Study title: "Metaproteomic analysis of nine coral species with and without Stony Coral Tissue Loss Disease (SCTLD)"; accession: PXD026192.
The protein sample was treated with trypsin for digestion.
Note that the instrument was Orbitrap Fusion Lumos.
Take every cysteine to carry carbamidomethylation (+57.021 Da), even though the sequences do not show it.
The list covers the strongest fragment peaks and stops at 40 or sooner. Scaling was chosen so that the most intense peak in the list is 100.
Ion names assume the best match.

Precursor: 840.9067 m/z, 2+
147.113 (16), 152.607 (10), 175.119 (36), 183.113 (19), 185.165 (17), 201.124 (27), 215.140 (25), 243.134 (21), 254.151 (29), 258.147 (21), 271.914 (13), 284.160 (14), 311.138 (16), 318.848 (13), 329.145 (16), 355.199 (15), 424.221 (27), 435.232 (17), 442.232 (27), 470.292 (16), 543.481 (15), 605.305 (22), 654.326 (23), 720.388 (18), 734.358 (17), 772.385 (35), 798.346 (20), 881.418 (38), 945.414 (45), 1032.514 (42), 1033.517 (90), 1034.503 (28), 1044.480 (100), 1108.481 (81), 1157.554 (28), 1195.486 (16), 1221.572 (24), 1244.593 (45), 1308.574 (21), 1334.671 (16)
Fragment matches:
175.12,y1
183.11,b2-H2O
201.12,b2
254.15,b3-H2O
355.20,b4-H2O
424.22,IYF internal
435.23,y3
442.23,b5-H2O
605.31,y5-CH4SO
798.35,y6
881.42,y7-CH4SO
945.41,y7
1044.48,y8-CH4SO
1108.48,y8
1221.57,y9
1244.59,y10-CH4SO
Candidate sequences:
1. ISATSIYFESM(+15.99)PYR (0.99)
Calculated mass: 1679.7865 Da
Stretches of unproven order: I1-S2, A3-S5, E9-M11, P12-Y13